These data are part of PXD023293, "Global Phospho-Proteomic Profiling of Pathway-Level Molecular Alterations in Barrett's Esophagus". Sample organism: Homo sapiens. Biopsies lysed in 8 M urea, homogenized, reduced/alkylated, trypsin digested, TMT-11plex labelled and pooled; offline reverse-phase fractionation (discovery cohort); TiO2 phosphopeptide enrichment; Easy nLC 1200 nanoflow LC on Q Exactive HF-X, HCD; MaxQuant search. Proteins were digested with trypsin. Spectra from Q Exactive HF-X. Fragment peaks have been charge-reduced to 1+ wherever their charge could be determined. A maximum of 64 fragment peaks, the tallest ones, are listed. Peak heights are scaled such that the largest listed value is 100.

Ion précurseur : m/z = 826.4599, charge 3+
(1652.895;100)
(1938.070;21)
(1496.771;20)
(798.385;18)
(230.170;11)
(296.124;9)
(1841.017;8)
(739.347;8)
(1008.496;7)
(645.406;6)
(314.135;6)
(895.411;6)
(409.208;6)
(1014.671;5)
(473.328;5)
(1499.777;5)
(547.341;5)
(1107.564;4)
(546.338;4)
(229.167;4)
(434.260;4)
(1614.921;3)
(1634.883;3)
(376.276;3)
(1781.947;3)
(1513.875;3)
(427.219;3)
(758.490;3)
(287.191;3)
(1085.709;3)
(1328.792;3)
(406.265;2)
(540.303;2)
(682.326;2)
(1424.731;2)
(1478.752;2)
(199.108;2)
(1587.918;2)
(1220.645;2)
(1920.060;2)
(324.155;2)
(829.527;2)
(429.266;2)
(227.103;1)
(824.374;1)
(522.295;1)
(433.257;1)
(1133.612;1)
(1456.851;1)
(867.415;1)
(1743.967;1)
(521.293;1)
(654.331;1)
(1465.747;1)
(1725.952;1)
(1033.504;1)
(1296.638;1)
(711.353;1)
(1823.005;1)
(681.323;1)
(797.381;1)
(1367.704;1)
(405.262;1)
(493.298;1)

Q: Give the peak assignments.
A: 376.276 is y(1) +K[TMT6plex] | 473.328 is y(2) +P | 1014.671 is y(5) +PSK[TMT6plex] | 1085.709 is y(6) +A | 1328.792 is y(9) +GGE | 1456.851 is y(11) +GA | 1513.875 is y(12) +G | 1614.921 is y(13) +T | 1743.967 is y(14) +E | 1841.017 is y(15) +P | 1938.070 is y(16) +P | 314.135 is b(3) +DPT | 427.219 is b(4) +L | 540.303 is b(5) +L | 1725.952 is y(14)-H2O | 1823.005 is y(15)-H2O | 1920.060 is y(16)-H2O | 296.124 is b(3)-H2O | 409.208 is b(4)-H2O | 522.295 is b(5)-H2O | 324.155 is PPE internal | 230.170 is whole tag

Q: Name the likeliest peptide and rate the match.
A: DPTLLPPETGGAGGEAPSK[TMT6plex]PK[TMT6plex]
Conf.: high

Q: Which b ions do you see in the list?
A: b3, b4 and b5.